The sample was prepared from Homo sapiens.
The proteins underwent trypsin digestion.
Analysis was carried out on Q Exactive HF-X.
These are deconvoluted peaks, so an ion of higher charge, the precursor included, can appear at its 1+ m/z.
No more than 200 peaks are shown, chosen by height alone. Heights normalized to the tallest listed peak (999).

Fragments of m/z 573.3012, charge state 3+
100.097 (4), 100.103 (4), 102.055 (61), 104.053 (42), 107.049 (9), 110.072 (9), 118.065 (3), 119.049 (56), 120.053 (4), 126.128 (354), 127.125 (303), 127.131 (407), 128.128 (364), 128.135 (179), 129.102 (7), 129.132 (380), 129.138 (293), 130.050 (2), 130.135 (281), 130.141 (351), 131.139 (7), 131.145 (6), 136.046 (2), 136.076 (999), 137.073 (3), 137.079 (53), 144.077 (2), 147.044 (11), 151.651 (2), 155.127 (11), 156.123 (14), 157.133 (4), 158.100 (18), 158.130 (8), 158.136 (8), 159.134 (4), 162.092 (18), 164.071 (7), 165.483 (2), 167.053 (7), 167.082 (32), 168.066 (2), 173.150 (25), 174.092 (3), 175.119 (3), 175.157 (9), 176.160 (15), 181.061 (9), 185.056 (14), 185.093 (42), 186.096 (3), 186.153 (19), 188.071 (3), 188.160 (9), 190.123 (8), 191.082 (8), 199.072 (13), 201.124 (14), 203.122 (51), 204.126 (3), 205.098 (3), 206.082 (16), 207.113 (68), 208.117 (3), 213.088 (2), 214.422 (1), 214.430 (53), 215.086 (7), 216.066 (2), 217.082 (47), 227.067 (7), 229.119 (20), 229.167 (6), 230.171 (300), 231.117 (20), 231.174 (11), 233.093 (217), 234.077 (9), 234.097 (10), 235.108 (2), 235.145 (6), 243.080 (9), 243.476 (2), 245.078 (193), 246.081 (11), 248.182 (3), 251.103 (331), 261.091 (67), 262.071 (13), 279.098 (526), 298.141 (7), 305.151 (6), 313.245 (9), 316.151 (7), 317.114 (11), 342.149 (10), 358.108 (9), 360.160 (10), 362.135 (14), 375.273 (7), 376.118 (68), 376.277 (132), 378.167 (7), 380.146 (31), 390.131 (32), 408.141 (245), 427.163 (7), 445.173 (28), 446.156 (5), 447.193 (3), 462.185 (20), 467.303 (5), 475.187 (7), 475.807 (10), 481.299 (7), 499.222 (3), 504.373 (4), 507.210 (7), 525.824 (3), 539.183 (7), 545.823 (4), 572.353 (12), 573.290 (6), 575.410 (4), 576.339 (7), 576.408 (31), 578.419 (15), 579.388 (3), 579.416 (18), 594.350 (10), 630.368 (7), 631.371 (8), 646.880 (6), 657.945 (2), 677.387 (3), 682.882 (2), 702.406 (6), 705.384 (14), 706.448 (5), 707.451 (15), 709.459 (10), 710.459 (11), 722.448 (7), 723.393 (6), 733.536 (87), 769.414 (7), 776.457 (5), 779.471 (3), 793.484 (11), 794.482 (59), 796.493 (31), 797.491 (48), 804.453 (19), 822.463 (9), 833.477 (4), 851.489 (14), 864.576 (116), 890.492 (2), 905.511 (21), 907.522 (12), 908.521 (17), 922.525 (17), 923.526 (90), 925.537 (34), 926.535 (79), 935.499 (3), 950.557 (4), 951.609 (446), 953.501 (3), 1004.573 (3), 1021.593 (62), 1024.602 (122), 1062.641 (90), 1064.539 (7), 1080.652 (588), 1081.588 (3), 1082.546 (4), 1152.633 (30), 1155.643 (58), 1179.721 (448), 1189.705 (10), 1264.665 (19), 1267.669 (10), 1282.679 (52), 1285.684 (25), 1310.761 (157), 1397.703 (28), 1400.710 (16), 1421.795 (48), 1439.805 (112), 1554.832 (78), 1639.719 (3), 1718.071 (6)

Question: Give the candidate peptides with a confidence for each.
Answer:
- YDEMVESMK(tmt)K(tmt) (0.99)

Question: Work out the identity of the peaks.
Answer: immonium Y (136.08); y5 (1080.65); b2 (279.10); y6 (1179.72); y4 (951.61); reporter ion (127.13); reporter ion (129.13); reporter ion (128.13); reporter ion (126.13); reporter ion (130.14); a2 (251.10); reporter ion (127.13); intact tag (230.17); reporter ion (129.14); reporter ion (130.14); b3 (408.14); internal DE (245.08); reporter ion (128.14); y7 (1310.76); y1 (376.28); y3 (864.58); y8 (1439.81); y5-H2O (1062.64); y2 (733.54); y9 (1554.83); internal DEM (376.12); b2-H2O (261.09); immonium E (102.06); immonium Y M+1 (137.08); internal MV-CO (203.12); y8-H2O (1421.80); internal ES (217.08); immonium M (104.05); b3-H2O (390.13); a3 (380.15); internal MV (231.12); internal VE (229.12); internal VE-CO (201.12); internal ESMK(tmt) (705.38); internal ES-H2O (199.07); internal DE M+1 (246.08); intact tag M+1 (231.17); internal EMV-H2O (342.15); internal EMV (360.16); internal DEM-H2O (358.11); y9-NH3²⁺ (769.41); internal VES (316.15); b4 (539.18); internal SMK(tmt) (576.34); internal DE-H2O (227.07); internal DEMV (475.19); reporter ion (131.14); internal VES-H2O (298.14); y7-H2O²⁺ (646.88); reporter ion (131.15); y4-H2O²⁺ (467.30); internal MV-CO M+1 (204.13); internal MVES (447.19)

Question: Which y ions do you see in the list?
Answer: y1, y2, y3, y4, y5, y6, y7, y8 and y9.

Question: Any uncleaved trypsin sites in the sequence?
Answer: Yes, 1: after K9.

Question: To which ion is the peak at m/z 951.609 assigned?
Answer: At m/z 951.609: y4, corresponding to the last 4 residues (SMKK), charge 1+.